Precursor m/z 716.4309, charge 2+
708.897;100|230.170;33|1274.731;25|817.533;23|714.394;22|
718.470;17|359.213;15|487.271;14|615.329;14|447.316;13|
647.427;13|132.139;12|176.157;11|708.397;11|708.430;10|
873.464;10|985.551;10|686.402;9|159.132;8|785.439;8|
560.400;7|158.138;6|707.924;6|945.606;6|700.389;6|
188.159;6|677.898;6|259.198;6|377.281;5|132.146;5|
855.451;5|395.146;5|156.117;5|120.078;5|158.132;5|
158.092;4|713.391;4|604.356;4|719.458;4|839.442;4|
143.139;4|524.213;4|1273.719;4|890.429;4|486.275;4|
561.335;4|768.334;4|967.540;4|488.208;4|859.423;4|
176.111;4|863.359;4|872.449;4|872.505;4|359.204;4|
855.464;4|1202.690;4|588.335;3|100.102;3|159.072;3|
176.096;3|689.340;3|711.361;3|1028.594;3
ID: [+229.1629]-EQQVASLAK[+229.1629] (prob. 0.99)
Mods: a TMT 6/10/11-plex tag on the N-terminus and a TMT 6/10/11-plex tag on K9; Chemical formula: C57[13C]8H112N14[15N]2O19; Precursor mass error: -1.8 ppm; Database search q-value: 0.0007; Protein: Helicase ATP-binding domain-containing protein (HaLaN_24535, A0A699ZVA6); Precursor neutral mass: 1430.847 Da; Residues whose order the peaks leave open: A8-K9
Matched peaks: intact tag 230.170, b1 359.213, y2 447.316, b2 487.271, y3 560.400, b3 615.329, y4 647.427, a4 686.402, parent-NH3 2+ 707.924, parent-NH3 2+ isotope 708.430, b4 714.394, y5 718.470, b5 785.439, y6 817.533, b6-NH3 855.451, y7 945.606, b7-H2O 967.540, b7 985.551

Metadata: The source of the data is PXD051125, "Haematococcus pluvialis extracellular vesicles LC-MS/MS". Experimental condition: organism: Haematococcus pluvialis; material: extracellular vesicles from culture medium; treatment: high light (350 µmol/m2/s) and sodium acetate (45 mM) stress; extract: exosome protein extraction kit, tryptic peptides; method: TMT labelling, HPLC fractionation, LC-MS/MS. The digesting enzyme was trypsin.